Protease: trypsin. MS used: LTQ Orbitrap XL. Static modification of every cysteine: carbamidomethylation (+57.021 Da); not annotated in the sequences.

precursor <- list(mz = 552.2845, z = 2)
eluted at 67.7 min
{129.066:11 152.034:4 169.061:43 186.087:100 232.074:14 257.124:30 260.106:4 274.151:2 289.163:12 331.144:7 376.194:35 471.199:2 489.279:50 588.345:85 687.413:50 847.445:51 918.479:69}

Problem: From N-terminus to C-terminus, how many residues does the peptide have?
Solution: Residues: 11.

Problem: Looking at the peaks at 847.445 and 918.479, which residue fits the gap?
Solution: The gap equals 71.034 and corresponds to alanine (A), which has a residue mass of 71.037.

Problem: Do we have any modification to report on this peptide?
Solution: No, none.

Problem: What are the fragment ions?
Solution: {"169.061": "b2-NH3", "186.087": "b2", "232.074": "AC internal", "257.124": "b3", "260.106": "CV internal", "289.163": "y3", "331.144": "ACV internal", "376.194": "y4", "489.279": "y5", "588.345": "y6", "687.413": "y7", "847.445": "y8", "918.479": "y9"}

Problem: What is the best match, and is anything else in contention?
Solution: GQACVVLSGGR (very strong, 99%)